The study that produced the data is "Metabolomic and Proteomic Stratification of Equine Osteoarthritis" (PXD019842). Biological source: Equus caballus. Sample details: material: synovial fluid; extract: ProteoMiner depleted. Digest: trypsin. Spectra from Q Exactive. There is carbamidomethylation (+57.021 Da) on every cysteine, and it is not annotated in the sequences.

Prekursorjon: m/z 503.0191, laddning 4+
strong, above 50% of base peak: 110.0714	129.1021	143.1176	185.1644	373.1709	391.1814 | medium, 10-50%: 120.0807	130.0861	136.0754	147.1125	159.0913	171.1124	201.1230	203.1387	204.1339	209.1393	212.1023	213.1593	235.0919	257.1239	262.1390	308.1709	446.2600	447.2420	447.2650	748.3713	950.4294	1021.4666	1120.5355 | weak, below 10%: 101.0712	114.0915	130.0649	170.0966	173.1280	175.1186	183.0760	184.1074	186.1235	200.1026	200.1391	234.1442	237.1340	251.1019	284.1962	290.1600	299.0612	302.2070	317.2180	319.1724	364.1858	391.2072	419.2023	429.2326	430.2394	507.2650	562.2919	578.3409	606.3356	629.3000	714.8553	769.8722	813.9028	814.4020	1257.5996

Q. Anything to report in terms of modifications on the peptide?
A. Nope.

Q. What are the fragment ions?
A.
mz,ion
147.1125,y1 +K
204.1339,y2 +G
447.2650,y4 +SR
562.2919,y5 +D
748.3713,y6 +W
950.4294,y8 +SD
1021.4666,y9 +A
1120.5355,y10 +V
1257.5996,y11 +H
629.3000,y11++
813.9028,y15++
171.1124,b2 +AV
284.1962,b3 +L
129.1021,y1-H2O
130.0861,y1-NH3
186.1235,y2-H2O
430.2394,y4-NH3
769.8722,y14-NH3++
143.1176,a2
257.1239,int(AQG)
308.1709,int(GLH)
373.1709,int(VASD)
101.0712,Q immonium
110.0714,H immonium
159.0913,W immonium
814.4020,y15++ isotope

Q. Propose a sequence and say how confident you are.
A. AVLVAQGLHVASDWDSRGK
Certainty: secure, 99%
Also possible: none found

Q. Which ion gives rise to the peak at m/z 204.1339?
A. mz=204.1339; ion=y2; description=the last 2 residues (GK), charge 1+

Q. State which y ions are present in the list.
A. y1, y2, y4, y5, y6, y8, y9, y10, y11 and y15.

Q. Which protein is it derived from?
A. Secreted phosphoprotein 1 (SPP1, F7AYC1), residues 203 to 221.